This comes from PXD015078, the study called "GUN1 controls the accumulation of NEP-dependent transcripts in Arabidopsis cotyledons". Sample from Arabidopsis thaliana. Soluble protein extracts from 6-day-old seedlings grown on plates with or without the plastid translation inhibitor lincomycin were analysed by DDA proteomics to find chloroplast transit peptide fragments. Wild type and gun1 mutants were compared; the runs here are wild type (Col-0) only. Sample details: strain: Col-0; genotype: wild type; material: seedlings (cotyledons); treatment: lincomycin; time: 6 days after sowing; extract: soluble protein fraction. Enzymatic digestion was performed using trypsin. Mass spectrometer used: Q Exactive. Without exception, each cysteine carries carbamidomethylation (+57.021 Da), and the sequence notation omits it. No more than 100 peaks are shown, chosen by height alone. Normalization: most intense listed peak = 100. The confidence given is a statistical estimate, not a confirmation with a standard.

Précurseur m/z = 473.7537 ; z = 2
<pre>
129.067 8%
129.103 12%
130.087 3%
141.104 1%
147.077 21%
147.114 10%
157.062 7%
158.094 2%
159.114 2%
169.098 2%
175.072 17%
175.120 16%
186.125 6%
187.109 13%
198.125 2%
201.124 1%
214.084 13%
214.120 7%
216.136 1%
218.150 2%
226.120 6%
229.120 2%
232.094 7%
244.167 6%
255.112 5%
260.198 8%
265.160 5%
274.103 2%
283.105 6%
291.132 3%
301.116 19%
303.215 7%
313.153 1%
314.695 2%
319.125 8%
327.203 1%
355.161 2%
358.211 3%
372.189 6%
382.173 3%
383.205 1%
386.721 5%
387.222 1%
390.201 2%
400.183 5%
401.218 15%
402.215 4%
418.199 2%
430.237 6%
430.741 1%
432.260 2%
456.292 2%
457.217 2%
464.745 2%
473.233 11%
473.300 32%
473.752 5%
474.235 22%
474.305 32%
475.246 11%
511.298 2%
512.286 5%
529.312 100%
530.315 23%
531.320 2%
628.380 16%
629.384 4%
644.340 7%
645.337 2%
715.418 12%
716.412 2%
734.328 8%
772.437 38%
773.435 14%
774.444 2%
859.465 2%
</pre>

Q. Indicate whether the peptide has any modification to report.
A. None to report.

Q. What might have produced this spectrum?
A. SSGSVPERK, probability 0.99

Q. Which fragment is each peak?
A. 129.10 = y1-H2O | 130.09 = y1-NH3 | 147.08 = a2 | 147.11 = y1 | 157.06 = b2-H2O | 159.11 = internal-SV-CO | 169.10 = internal-SV-H2O | 175.07 = b2 | 187.11 = internal-SV | 214.08 = b3-H2O | 232.09 = b3 | 265.16 = y4^2 | 291.13 = a4 | 301.12 = b4-H2O | 303.22 = y2 | 314.70 = y5^2 | 319.13 = b4 | 358.21 = y6^2 | 383.21 = internal-PER | 386.72 = y7^2 | 387.22 = y7^2 isotope | 390.20 = a5 | 400.18 = b5-H2O | 418.20 = b5 | 430.24 = y8^2 | 430.74 = y8^2 isotope | 432.26 = y3 | 464.75 = parent-H2O^2 | 473.75 = parent^2 | 511.30 = y4-H2O | 512.29 = y4-NH3 | 529.31 = y4 | 530.32 = y4 isotope | 531.32 = y4 2nd isotope | 628.38 = y5 | 629.38 = y5 isotope | 715.42 = y6 | 772.44 = y7 | 773.44 = y7 isotope | 774.44 = y7 2nd isotope | 859.47 = y8

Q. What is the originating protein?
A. Malate dehydrogenase 1, mitochondrial (At1g53240, Q9ZP06), residues 23 to 31; it is shared, with other genes numbering 3.

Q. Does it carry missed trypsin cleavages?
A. Total missed: 1 (after R8).